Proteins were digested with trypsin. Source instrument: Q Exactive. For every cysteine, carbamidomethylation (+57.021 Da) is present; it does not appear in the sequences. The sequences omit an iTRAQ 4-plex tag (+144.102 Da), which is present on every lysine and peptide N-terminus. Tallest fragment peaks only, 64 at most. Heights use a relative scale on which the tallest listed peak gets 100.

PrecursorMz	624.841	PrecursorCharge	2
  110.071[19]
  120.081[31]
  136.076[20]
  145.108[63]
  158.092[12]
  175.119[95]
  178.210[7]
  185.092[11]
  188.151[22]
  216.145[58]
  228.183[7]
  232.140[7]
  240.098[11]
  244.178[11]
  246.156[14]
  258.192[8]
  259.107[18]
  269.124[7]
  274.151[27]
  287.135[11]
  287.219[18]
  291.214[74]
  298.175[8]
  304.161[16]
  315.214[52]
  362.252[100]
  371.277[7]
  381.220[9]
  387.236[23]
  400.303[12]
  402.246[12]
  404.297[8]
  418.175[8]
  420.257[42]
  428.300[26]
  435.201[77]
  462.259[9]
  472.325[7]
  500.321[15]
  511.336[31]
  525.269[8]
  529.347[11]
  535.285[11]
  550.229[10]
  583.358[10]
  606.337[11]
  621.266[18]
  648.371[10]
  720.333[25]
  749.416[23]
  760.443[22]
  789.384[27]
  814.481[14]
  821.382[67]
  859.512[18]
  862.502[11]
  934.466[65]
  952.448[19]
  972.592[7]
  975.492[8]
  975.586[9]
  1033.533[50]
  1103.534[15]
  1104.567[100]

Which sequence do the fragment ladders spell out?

Precursor at m/z 624.841 and 2+, hence neutral mass 1247.667 Da.

y series, read from the C-terminus, beginning at water plus a proton (19.018):
y1 175.119: +156.101 = R
y2 304.161: +129.042 = E
y3 435.201: +131.040 = M
y4 550.229: +115.028 = D
y5 621.266: +71.037 = A
y6 720.333: +99.067 = V
y7 821.382: +101.049 = T
y8 934.466: +113.084 = L/I
y9 1033.533: +99.067 = V
From the last y ion to the whole peptide (MH+): 215.14 = A with the terminal +144.10

b series, read from the N-terminus, beginning at a proton (1.007):
b1 216.145: +215.138 = A with the terminal +144.10
b2 315.214: +99.069 = V
b3 428.300: +113.086 = L/I
b4 529.347: +101.047 = T
b 814.481: +285.134 = possibly E + R, or V + W
Gap from the last b ion to MH+ - H2O: 416.18 = an unassigned stretch

The peptide matched here is AVLTVADMER; its mass is calculated as 1247.667 Da. The mass differences alone cannot distinguish L from I.

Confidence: high, 99%
Peak assignments:
175.119,y1
304.161,y2
435.201,y3
550.229,y4
621.266,y5
720.333,y6
821.382,y7
934.466,y8
1033.533,y9
216.145,b1
315.214,b2
428.300,b3
529.347,b4
814.481,b7
158.092,y1-NH3
287.135,y2-NH3
418.175,y3-NH3
511.336,b4-H2O
188.151,a1
287.219,a2
400.303,a3
145.108,intact tag